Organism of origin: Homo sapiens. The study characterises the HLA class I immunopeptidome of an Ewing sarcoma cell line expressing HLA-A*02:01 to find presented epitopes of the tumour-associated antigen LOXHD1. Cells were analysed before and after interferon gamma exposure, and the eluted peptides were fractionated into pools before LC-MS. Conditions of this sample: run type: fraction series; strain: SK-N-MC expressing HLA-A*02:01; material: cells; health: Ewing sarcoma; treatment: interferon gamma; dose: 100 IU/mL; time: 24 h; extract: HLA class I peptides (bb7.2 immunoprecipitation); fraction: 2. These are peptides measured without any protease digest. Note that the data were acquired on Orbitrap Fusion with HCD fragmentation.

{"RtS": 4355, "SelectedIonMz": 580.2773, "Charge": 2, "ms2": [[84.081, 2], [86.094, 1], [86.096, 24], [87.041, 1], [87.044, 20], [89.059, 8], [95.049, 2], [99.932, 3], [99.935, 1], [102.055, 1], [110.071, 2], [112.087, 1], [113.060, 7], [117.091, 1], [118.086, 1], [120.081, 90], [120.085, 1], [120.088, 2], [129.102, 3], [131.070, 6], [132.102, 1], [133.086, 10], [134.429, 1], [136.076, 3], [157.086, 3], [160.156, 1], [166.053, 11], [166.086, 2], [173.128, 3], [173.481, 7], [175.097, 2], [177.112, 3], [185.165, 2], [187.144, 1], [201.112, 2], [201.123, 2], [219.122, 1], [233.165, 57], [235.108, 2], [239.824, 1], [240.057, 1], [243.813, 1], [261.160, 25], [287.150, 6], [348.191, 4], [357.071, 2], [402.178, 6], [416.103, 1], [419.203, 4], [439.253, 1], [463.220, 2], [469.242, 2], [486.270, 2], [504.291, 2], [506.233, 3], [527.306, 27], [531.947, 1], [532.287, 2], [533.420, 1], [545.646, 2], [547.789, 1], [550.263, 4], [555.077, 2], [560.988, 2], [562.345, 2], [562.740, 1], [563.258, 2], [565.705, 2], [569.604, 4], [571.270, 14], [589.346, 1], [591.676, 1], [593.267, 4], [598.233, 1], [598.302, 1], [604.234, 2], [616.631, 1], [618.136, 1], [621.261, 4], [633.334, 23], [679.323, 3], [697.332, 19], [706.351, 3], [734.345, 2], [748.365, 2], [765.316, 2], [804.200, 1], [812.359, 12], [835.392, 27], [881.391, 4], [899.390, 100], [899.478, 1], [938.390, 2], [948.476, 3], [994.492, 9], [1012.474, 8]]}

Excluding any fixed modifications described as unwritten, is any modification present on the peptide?
Yes, namely oxidation on M9.

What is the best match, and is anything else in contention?
FLSDFRDLM(ox)
P(correct): 0.99

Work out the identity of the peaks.
86.096 (imm. L/I), 102.055 (y1-CH4SO+), 112.087 (imm. R-NH3), 120.081 (imm. F), 166.053 (y1+), 173.128 (LS-CO internal), 201.123 (LS internal), 233.165 (a2+), 261.160 (b2+), 348.191 (b3+), 419.203 (DFR internal), 463.220 (b4+), 506.233 (SDFR internal), 532.287 (FRDL internal), 550.263 (y4+), 571.270 (parent-H2O++), 633.334 (y5-CH4SO+), 679.323 (y5-H2O+), 697.332 (y5+), 748.365 (y6-CH4SO+), 812.359 (y6+), 835.392 (y7-CH4SO+), 899.390 (y7+), 948.476 (y8-CH4SO+), 994.492 (b8+), 1012.474 (y8+)

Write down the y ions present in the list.
y1, y4, y5, y6, y7 and y8.

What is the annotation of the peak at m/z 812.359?
At m/z 812.359: y6+, corresponding to the last 6 residues (DFRDLM), charge 1+.

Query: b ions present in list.
b2, b3, b4 and b8.

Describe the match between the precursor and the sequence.
theoretical_mz=580.2762; error=+1.8 ppm.